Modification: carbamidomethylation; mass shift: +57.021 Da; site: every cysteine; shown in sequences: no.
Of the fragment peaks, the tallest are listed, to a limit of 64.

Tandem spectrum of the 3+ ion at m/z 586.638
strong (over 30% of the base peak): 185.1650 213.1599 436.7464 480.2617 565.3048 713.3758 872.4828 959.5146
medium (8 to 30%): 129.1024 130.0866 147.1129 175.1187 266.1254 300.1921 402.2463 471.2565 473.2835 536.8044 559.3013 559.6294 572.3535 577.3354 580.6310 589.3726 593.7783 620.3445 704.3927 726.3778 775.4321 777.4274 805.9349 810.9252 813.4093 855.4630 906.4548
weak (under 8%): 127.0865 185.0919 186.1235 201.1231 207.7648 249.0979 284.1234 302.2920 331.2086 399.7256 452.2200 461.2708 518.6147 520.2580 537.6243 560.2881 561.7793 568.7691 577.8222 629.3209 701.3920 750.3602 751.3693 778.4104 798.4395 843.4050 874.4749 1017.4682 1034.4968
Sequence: M[+15.9949]GKGERVEGPEVAAGVR, probability 99%
PTMs: oxidation on M1; Intensity explained: 30%; Bond coverage: 12 of 16; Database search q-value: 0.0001; From protein: Periaxin (PRX, Q9BXM0); Protein's organism: Homo sapiens
Fragment ions:
- y(14)(2+), 713.3758
- prec-CH4SO(3+), 565.3048
- y(5), 473.2835
- y(16)(2+), 805.9349
- y(6), 572.3535
- y(4), 402.2463
- y(15)(2+), 777.4274
- y(9), 855.4630
- y(1), 175.1187
- prec-H2O(3+), 580.6310
- y(12)(2+), 620.3445
- b(11)(2+), 593.7783
- b(10)-H2O(2+), 520.2580
- y(8)(2+), 399.7256
- y(7), 701.3920
- y(3), 331.2086
- int. EGP, 284.1234
- b(8)(2+), 452.2200
- y(15)(3+), 518.6147
- y(8), 798.4395
- y(16)(3+), 537.6243
Apparently also in the isolation window: VLSPADKTNVK (2+), giving y(1) 147.1129, b(2) 213.1599, b(3) 300.1921, y(4) 461.2708, y(6) 704.3927, y(7) 775.4321, y(8) 872.4828, y(9) 959.5146

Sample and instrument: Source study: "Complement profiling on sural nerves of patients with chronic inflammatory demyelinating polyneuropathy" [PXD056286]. Species: Homo sapiens. Conditions of this sample: material: sural nerve. Digestion protease: trypsin. Spectra were recorded on Q Exactive HF using HCD fragmentation.